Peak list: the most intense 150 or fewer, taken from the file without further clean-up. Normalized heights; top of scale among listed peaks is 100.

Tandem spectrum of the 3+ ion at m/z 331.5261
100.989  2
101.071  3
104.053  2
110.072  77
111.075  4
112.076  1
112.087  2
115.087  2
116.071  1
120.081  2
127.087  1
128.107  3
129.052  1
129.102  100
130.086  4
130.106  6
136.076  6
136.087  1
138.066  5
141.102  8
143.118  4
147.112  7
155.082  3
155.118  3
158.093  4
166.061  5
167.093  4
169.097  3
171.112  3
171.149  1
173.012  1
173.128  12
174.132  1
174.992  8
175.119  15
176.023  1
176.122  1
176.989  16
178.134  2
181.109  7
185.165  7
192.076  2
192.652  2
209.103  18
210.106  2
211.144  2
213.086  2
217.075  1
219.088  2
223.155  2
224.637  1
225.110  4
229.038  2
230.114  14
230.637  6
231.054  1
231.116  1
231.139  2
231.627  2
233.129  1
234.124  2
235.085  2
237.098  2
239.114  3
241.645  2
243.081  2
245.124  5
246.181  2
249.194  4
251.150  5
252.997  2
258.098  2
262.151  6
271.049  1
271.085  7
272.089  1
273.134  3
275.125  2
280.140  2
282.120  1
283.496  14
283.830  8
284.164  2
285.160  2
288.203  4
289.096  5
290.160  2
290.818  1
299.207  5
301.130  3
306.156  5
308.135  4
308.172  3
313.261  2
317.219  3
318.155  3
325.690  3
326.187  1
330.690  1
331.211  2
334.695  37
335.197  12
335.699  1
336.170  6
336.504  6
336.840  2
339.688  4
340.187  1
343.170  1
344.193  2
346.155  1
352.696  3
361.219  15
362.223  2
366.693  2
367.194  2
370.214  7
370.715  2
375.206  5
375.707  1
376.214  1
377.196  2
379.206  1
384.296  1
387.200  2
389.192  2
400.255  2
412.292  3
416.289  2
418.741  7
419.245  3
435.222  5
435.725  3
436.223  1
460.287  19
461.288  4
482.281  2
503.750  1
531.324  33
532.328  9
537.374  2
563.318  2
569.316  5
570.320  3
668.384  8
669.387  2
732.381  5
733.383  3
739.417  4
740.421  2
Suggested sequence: [Carbamidomethyl]-VPAHAVVSR - 85%
Modified residues: carbamidomethylation on the N-terminus
Calculated monoisotopic mass: 991.5563 Da
Mass error: +0.2 ppm
Backbone bonds with an ion: 8 of 8
Fragment assignments: 175.119 y1 +R, 262.151 y2 +S, 361.219 y3 +V, 460.287 y4 +V, 531.324 y5 +A, 668.384 y6 +H, 334.695 y6++, 739.417 y7 +A, 370.214 y7++, 418.741 y8++ +P, 231.627 b4++, 158.093 y1-NH3, 245.124 y2-NH3, 344.193 y3-NH3, 325.690 y6-H2O++, 129.102 a1, 141.102 int PA-CO, 143.118 int AV-CO, 169.097 int PA, 171.112 int AV, 181.109 int AH-CO, 209.103 int AH, 280.140 int AHA, 306.156 int PAH, 308.172 int HAV, 377.196 int PAHA, 379.206 int AHAV, 110.072 Imm-H, 112.087 Imm-R-NH3, 111.075 Imm-H isotope, 130.106 a1 isotope, 176.122 y1 isotope, 210.106 int AH isotope, 335.197 y6++ isotope, 335.699 y6++ 2nd isotope, 362.223 y3 isotope, 370.715 y7++ isotope, 419.245 y8++ isotope, 461.288 y4 isotope, 532.328 y5 isotope, 669.387 y6 isotope, 740.421 y7 isotope

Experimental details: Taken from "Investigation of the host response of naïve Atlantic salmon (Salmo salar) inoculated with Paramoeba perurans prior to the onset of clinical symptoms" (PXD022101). Taxonomy: Salmo salar. Conditions of this sample: material: blood serum. Proteins were subjected to digestion with trypsin. Instrument: Q Exactive; fragmentation: HCD.